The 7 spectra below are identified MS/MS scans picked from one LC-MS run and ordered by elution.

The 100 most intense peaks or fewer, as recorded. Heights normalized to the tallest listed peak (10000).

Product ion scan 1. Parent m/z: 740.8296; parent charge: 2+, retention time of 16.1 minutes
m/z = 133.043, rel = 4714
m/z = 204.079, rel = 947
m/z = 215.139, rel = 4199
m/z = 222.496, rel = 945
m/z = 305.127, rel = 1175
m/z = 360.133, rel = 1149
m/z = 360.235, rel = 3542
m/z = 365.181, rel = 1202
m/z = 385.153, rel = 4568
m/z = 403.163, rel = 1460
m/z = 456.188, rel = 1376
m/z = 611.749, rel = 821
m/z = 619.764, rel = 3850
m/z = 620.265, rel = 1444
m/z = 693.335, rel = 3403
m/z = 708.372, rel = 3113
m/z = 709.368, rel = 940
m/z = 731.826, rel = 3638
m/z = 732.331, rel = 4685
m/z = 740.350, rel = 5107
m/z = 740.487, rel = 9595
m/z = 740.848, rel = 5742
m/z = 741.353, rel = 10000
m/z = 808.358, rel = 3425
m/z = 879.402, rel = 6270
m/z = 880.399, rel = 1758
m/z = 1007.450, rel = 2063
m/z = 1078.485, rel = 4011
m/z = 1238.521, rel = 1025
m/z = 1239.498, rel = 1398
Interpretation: EIC(cam)AQADMSDGKR - confident, 99%
Modified residues: carbamidomethylation on C3 | Elemental formula: C57H97N19O23S2 | Error: +0.0 ppm | Species: Psylliodes chrysocephalus
Identified fragments: 879.402: y8, 133.043: immonium C(cam), 732.331: parent-H2O++ isotope, 385.153: b3-H2O, 215.139: a2, 1078.485: y10, 619.764: y11++, 731.826: parent-H2O++, 360.235: y3, 808.358: y7, 693.335: y6, 1007.450: y9, 880.399: y8 isotope, 403.163: b3, 620.265: y11++ isotope, 456.188: b4-H2O, 360.133: C(cam)AQ internal, 1238.521: y11

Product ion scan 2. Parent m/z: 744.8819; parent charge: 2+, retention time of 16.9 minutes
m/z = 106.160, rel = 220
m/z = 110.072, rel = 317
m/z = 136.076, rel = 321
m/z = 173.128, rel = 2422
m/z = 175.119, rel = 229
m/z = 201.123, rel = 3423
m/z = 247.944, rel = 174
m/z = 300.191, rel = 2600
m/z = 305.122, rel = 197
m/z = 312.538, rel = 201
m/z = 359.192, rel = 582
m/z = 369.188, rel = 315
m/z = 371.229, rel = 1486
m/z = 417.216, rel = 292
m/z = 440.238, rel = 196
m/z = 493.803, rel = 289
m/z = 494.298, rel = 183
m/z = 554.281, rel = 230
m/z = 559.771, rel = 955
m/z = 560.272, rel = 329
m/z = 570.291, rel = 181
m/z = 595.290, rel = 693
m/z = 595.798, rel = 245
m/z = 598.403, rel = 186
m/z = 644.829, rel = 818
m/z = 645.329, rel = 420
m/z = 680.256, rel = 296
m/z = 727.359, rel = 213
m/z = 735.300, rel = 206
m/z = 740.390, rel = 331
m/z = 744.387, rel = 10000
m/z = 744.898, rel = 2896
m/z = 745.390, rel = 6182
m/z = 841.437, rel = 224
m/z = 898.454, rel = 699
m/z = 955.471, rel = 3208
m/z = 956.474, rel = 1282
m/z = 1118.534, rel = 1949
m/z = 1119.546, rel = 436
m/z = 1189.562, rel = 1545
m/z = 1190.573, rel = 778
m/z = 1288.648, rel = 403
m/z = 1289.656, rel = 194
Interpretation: TVVAYGGTSVNHQR - confident, 99%
Modified residues: none | Elemental formula: C63H101N21O21 | Error: +0.8 ppm | Species: Psylliodes chrysocephalus
Identified fragments: 201.123: b2, 955.471: y9, 300.191: b3, 173.128: a2, 1118.534: y10, 1189.562: y11, 371.229: b4, 956.474: y9 isotope, 559.771: y10++, 644.829: y12++, 1190.573: y11 isotope, 898.454: y8, 595.290: y11++, 1119.546: y10 isotope, 645.329: y12++ isotope, 1288.648: y12, 740.390: y6, 560.272: y10++ isotope, 136.076: immonium Y, 110.072: immonium H, 554.281: y4, 175.119: y1, 841.437: y7, 440.238: y3, 1289.656: y12 isotope

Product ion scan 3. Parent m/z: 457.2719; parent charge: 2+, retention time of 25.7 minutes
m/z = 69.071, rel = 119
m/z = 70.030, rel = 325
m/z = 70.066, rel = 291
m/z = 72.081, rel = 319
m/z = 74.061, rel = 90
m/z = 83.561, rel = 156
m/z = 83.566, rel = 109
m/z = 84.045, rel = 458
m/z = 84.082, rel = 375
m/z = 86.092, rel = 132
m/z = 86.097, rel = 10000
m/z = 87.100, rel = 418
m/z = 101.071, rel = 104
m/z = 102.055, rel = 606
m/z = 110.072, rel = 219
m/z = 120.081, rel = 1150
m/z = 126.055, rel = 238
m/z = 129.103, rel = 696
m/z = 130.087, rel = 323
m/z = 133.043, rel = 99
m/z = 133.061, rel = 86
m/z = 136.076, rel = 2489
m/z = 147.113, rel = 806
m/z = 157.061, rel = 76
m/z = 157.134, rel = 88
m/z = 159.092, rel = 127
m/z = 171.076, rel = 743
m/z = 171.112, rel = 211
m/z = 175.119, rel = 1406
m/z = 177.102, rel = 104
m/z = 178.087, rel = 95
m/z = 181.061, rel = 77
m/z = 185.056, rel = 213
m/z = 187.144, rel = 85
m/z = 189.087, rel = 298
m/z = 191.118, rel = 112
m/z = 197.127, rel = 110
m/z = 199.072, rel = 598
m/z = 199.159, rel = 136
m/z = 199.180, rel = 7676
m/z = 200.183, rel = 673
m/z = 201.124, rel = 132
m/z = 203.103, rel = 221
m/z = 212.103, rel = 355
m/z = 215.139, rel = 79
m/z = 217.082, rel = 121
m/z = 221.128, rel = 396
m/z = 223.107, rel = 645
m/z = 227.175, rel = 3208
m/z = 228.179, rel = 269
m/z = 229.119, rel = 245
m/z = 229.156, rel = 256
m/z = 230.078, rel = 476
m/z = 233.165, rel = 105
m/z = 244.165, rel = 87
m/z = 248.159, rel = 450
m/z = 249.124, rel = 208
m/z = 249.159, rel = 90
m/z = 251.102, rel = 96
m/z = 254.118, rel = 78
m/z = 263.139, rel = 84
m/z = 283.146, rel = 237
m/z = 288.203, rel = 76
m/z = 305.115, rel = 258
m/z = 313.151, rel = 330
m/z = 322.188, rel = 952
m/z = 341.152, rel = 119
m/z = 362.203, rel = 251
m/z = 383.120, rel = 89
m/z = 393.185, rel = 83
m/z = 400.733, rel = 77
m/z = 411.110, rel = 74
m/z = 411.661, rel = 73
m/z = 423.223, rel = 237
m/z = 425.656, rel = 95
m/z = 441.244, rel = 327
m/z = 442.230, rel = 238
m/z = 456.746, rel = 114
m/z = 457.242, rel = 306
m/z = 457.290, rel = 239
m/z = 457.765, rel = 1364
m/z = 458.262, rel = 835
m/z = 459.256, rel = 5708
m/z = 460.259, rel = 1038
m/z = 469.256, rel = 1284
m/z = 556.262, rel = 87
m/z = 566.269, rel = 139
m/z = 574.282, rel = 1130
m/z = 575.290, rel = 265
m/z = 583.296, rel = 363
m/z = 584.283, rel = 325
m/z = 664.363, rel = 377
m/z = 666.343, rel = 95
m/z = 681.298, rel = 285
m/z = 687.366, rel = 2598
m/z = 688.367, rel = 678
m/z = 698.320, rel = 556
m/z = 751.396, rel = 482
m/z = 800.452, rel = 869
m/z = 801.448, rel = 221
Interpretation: ILIDPNTK - confident, 99%
Modified residues: none | Elemental formula: C41H72N10O13 | Error: +1.3 ppm
Identified fragments: 86.097: immonium L/I, 199.180: a2, 459.256: y4, 227.175: b2, 687.366: y6, 574.282: y5, 460.259: y4 isotope, 800.452: y7, 147.113: y1, 129.103: y1-H2O, 688.367: y6 isotope, 200.183: a2 isotope, 248.159: y2, 87.100: immonium L/I isotope, 221.128: y4-H2O++, 84.082: immonium K-NH3, 212.103: PN internal, 313.151: PNT internal, 441.244: y4-H2O, 130.087: y1-NH3, 70.066: immonium P, 228.179: b2 isotope, 575.290: y5 isotope, 362.203: y3, 229.119: ID internal, 442.230: y4-NH3, 801.448: y7 isotope, 201.124: ID-CO internal, 74.061: immonium T, 400.733: y7++

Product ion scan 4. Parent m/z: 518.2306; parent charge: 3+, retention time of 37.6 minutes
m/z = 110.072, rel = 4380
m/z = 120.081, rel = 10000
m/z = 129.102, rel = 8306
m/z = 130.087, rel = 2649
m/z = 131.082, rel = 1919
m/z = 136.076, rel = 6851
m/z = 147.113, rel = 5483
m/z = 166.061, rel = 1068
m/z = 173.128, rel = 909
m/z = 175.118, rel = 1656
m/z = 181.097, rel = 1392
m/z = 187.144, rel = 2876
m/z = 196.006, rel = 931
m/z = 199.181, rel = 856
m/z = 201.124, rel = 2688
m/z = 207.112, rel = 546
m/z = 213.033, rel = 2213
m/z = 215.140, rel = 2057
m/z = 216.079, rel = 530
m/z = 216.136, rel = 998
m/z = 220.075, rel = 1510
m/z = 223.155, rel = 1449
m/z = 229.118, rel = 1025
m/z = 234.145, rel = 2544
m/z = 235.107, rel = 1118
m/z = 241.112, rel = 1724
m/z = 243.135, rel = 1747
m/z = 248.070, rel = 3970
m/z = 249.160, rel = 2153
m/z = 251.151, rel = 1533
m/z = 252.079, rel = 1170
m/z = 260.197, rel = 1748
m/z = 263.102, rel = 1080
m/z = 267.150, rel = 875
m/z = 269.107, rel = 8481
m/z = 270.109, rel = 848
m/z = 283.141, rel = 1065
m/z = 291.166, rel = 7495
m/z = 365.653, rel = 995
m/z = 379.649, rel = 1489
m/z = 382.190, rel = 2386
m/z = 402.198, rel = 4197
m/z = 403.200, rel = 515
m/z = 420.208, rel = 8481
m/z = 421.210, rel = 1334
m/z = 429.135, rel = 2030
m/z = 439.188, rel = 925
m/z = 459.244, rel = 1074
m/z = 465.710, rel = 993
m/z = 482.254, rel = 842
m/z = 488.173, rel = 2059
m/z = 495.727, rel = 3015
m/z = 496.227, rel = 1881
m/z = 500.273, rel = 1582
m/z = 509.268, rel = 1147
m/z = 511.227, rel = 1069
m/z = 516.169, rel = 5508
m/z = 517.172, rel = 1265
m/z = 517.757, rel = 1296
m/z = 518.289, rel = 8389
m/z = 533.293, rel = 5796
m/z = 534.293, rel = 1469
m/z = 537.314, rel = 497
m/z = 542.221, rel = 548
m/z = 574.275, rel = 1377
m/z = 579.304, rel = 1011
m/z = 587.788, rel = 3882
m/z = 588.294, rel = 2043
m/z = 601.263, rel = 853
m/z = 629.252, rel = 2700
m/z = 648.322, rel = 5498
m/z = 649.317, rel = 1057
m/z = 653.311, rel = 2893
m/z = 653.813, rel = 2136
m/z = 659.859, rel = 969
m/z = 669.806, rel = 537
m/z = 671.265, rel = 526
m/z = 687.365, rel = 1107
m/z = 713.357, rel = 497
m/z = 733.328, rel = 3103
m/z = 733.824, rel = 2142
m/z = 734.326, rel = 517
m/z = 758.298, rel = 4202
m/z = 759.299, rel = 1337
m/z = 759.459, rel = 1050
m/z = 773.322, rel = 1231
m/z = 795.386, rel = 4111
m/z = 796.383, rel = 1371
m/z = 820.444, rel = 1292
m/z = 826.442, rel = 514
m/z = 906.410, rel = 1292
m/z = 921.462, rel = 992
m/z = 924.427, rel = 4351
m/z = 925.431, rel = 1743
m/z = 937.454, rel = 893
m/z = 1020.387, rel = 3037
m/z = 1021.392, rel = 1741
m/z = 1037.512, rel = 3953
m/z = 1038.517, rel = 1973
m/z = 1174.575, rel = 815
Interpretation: SC(cam)MHIEFDIEGSK - confident, 99%
Modified residues: carbamidomethylation on C2 | Elemental formula: C65H101N17O23S2 | Error: +0.1 ppm | Species: Psylliodes chrysocephalus
Identified fragments: 120.081: immonium F, 269.107: MH internal, 420.208: y4, 129.102: y1-H2O, 291.166: y3, 533.293: y5, 516.169: b4, 648.322: y6, 147.113: y1, 110.072: immonium H, 924.427: y8, 758.298: b6, 402.198: y4-H2O, 795.386: y7, 248.070: b2, 1037.512: y9, 587.788: y10++, 733.328: y12++, 1020.387: b8, 653.311: y11++, 629.252: b5, 201.124: DI-CO internal, 130.087: y1-NH3, 234.145: y2, 382.190: MHI internal, 733.824: y12++ isotope, 653.813: y11++ isotope, 488.173: a4, 215.140: IE-CO internal, 588.294: y10++ isotope, 429.135: C(cam)MH internal, 1038.517: y9 isotope, 243.135: IE internal, 925.431: y8 isotope, 1021.392: b8 isotope, 241.112: MH-CO internal, 251.151: HI internal, 220.075: a2, 379.649: b6++, 534.293: y5 isotope, 223.155: HI-CO internal, 796.383: y7 isotope, 759.299: b6 isotope, 421.210: y4 isotope, 906.410: y8-H2O, 517.172: b4 isotope, 235.107: FD-CO internal, 263.102: FD internal, 229.118: DI internal, 216.136: y2-H2O, 267.150: y5++, 270.109: MH internal isotope, 1174.575: y10, 542.221: C(cam)MHI internal, 734.326: y12++ 2nd isotope, 403.200: y4-H2O isotope

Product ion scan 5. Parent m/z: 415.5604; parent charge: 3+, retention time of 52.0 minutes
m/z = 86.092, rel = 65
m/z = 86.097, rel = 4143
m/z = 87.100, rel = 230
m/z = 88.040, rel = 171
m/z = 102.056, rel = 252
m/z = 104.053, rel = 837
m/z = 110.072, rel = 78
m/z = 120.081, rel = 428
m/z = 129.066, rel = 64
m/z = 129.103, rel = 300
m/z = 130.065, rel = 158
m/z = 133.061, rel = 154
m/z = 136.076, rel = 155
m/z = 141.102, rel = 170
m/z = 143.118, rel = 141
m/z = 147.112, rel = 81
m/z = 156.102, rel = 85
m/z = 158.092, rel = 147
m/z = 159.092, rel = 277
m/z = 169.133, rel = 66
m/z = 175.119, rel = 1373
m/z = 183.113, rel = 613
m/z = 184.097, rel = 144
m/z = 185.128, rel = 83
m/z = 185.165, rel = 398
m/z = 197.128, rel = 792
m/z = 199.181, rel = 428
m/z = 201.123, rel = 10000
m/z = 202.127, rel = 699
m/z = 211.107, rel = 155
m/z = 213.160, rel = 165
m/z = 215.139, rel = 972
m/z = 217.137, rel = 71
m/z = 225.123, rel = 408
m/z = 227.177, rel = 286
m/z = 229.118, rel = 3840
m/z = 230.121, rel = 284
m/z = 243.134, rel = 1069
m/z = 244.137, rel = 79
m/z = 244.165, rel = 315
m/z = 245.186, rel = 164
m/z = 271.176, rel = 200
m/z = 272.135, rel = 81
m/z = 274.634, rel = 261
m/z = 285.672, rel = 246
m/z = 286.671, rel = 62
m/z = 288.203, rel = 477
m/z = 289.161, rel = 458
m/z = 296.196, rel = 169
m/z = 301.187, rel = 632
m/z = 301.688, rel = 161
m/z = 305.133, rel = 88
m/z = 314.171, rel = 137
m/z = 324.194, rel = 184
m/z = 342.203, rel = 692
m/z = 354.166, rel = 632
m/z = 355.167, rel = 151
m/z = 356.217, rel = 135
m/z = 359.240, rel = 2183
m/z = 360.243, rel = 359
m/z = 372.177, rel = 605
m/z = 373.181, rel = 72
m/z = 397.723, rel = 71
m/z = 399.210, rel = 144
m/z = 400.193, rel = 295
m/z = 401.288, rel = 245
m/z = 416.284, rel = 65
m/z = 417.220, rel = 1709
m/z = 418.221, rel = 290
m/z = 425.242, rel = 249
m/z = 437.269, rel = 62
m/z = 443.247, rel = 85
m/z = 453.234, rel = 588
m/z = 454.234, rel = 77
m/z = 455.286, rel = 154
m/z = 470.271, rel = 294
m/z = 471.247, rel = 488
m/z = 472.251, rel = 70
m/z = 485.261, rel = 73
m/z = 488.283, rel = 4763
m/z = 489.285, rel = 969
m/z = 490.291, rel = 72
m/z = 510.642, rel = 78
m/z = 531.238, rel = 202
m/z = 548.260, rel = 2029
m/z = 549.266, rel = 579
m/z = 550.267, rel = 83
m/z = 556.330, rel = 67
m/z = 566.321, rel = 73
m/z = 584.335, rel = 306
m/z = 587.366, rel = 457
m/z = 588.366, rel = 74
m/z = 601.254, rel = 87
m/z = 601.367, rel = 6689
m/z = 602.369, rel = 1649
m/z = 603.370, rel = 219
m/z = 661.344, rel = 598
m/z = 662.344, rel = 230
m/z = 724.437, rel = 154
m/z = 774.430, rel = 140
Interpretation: ELEVLLMQNR - confident, 99%
Modified residues: none | Elemental formula: C53H93N15O17S | Error: -0.1 ppm | Species: Psylliodes chrysocephalus
Identified fragments: 86.097: immonium L/I, 548.260: y4, 417.220: y3, 175.119: y1, 243.134: b2, 215.139: a2, 104.053: immonium M, 342.203: LEV internal, 354.166: b3-H2O, 372.177: b3, 661.344: y5, 453.234: b4-H2O, 549.266: y4 isotope, 471.247: b4, 289.161: y2, 225.123: b2-H2O, 584.335: b5, 400.193: y3-NH3, 418.221: y3 isotope, 274.634: y4++, 102.056: a1, 87.100: immonium L/I isotope, 662.344: y5 isotope, 531.238: y4-NH3, 324.194: LEV-H2O internal, 455.286: LEVL internal, 355.167: b3-H2O isotope, 158.092: y1-NH3, 399.210: y3-H2O, 774.430: y6, 443.247: a4, 550.267: y4 2nd isotope, 272.135: y2-NH3, 244.137: b2 isotope, 454.234: b4-H2O isotope, 566.321: b5-H2O, 373.181: b3 isotope, 472.251: b4 isotope, 556.330: a5

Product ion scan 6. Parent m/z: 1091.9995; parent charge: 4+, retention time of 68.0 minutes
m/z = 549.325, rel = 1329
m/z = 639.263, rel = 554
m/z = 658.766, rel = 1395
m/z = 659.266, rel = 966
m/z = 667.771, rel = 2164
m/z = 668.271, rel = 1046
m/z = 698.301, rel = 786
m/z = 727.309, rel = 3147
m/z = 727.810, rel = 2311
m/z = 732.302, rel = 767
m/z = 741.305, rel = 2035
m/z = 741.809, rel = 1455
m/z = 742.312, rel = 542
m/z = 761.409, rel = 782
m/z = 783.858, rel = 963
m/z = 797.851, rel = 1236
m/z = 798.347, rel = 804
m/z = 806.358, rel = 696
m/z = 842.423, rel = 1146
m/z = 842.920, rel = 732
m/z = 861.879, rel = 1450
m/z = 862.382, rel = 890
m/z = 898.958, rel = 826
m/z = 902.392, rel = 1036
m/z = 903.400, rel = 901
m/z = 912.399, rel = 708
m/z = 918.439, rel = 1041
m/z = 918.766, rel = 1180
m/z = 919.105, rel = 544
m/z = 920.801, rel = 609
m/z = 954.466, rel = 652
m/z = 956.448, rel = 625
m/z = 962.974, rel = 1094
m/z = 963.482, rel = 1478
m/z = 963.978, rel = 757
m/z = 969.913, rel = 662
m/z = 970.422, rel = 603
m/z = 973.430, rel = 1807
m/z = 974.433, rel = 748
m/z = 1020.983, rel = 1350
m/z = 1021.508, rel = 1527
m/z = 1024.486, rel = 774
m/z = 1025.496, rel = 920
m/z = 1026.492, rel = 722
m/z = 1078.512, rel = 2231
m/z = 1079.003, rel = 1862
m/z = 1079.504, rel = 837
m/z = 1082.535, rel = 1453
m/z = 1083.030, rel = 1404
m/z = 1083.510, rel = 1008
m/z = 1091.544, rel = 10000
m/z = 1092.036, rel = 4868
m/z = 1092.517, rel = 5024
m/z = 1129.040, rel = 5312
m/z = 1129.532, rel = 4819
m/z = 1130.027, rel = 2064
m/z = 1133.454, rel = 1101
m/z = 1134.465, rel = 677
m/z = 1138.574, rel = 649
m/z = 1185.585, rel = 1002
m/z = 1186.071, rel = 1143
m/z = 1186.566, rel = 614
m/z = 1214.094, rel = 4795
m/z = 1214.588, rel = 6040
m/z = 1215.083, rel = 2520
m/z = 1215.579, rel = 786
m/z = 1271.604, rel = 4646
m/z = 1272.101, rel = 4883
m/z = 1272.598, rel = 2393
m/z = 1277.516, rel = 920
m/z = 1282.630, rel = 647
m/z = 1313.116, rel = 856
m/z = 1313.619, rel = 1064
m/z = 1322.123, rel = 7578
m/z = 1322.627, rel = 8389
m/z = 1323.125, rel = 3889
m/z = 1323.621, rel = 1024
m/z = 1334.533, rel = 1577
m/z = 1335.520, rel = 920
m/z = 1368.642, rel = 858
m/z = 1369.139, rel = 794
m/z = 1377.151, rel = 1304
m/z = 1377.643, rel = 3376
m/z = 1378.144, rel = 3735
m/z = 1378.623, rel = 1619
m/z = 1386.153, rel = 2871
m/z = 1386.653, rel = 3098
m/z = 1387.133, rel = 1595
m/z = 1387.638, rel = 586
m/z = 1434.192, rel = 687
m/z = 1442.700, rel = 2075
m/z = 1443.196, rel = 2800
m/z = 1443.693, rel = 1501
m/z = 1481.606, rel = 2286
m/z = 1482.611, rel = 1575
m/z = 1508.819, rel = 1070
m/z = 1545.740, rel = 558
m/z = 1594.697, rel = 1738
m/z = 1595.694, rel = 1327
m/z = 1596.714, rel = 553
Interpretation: WGPHGYGFAC(cam)GSGFLQTDGLTDDEISASRPFYNPDTTSIK - confident, 99%
Modified residues: carbamidomethylation on C10 | Elemental formula: C194H278N50O64S | Error: -1.6 ppm | Species: Psylliodes chrysocephalus
Identified fragments: 1322.627: y24++ isotope, 1322.123: y24++, 1214.588: y22++ isotope, 1129.040: y20++, 1272.101: y23++ isotope, 1129.532: y20++ isotope, 1214.094: y22++, 1271.604: y23++, 1323.125: y24++ 2nd isotope, 1378.144: y25-NH3++ isotope, 1377.643: y25-NH3++, 1386.653: y25++ isotope, 1386.153: y25++, 1443.196: y26++ isotope, 1215.083: y22++ 2nd isotope, 1272.598: y23++ 2nd isotope, 1481.606: b14, 1078.512: y19++, 667.771: b13++, 1442.700: y26++, 1130.027: y20++ 2nd isotope, 741.305: b14++, 973.430: b9, 1594.697: b15, 1334.533: b13, 1482.611: b14 isotope, 1443.693: y26++ 2nd isotope, 963.482: y17++, 741.809: b14++ isotope, 861.879: b16++, 658.766: b13-H2O++, 1020.983: y18++, 549.325: y5, 1595.694: b15 isotope, 1377.151: y25-H2O++, 797.851: b15++, 842.423: y15++, 1133.454: b10, 1313.619: y24-H2O++ isotope, 668.271: b13++ isotope, 902.392: b8, 1323.621: y24++ 3rd isotope, 1185.585: y10, 659.266: b13-H2O++ isotope, 1277.516: b12, 903.400: b8 isotope, 862.382: b16++ isotope, 1313.116: y24-H2O++, 898.958: y16++, 798.347: b15++ isotope, 698.301: b6, 1215.579: y22++ 3rd isotope, 761.409: y7, 732.302: b14-H2O++, 963.978: y17++ isotope, 974.433: b9 isotope, 842.920: y15++ isotope, 912.399: b17++, 1434.192: y26-NH3++, 1134.465: b10 isotope, 969.913: b18++, 954.466: y17-H2O++, 1282.630: y11, 970.422: b18++ isotope, 639.263: b12++, 742.312: b14++ 2nd isotope

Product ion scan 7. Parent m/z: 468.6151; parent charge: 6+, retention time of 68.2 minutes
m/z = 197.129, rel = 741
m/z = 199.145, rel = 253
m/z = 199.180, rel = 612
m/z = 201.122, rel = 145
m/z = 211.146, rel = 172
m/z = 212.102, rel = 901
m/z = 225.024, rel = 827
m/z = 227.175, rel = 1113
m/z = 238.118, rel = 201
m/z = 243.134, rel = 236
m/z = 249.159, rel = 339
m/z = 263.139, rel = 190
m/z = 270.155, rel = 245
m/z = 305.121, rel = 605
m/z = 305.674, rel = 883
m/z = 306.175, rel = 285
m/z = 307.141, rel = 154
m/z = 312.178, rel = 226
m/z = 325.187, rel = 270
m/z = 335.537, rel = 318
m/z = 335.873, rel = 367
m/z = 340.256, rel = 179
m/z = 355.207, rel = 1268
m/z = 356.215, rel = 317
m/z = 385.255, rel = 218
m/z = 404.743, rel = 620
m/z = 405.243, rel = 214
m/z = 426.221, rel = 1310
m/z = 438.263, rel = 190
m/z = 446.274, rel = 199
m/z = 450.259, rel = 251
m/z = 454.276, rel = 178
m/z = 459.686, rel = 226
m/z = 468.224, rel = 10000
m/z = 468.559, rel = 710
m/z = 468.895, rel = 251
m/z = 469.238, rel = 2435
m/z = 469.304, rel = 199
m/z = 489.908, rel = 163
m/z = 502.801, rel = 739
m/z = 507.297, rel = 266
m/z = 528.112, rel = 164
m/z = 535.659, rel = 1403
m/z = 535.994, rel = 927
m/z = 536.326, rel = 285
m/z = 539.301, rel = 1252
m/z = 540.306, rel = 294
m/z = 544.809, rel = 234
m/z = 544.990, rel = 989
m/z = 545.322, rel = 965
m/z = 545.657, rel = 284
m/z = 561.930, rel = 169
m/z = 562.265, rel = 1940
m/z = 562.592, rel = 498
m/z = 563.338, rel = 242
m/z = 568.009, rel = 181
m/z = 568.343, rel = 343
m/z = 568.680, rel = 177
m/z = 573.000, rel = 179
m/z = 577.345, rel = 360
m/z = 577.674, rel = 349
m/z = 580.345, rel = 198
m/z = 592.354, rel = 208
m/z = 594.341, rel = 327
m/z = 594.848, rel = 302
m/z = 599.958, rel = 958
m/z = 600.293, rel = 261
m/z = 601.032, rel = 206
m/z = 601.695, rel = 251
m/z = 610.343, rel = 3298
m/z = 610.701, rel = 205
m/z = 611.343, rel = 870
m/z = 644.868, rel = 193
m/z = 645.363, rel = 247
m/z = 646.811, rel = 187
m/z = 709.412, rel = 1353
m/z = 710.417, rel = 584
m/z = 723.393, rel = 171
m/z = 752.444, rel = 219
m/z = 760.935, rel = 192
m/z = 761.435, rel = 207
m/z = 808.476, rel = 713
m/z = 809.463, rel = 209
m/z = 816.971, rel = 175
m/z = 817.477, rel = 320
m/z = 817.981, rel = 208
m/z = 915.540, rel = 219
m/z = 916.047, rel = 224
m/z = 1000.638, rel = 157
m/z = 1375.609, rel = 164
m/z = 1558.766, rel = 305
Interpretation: GLPNILKHISNAVKFGIPVVVAINHR - probable, 90%
Modified residues: none | Elemental formula: C130H216N38O31 | Error: -0.9 ppm | Species: Psylliodes chrysocephalus
Identified fragments: 610.343: y5, 709.412: y6, 426.221: y3, 355.207: y6++, 539.301: y4, 227.175: IL internal, 544.990: b15+++, 545.322: b15+++ isotope, 212.102: PN internal, 305.674: y5++, 611.343: y5 isotope, 197.129: PV internal, 502.801: y9++, 808.476: y7, 404.743: y7++, 199.180: IL-CO internal, 710.417: y6 isotope, 335.873: y9+++ isotope, 594.341: b11++, 817.477: b15++ isotope, 335.537: y9+++, 594.848: b11++ isotope, 540.306: y4 isotope, 306.175: y5++ isotope, 545.657: b15+++ 2nd isotope, 325.187: LPN internal, 199.145: VV internal, 601.695: b17+++, 270.155: y4++, 312.178: y2, 405.243: y7++ isotope, 817.981: b15++ 2nd isotope, 446.274: AVKF internal, 454.276: y8++, 816.971: b15++, 201.122: IS internal

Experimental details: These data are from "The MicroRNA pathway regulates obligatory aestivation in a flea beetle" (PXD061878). Biological source: Psylliodes chrysocephalus. Conditions of this sample: material: whole body, adult females (pool of 4). The protease used was trypsin. The instrument was Q Exactive, and the fragmentation method was HCD.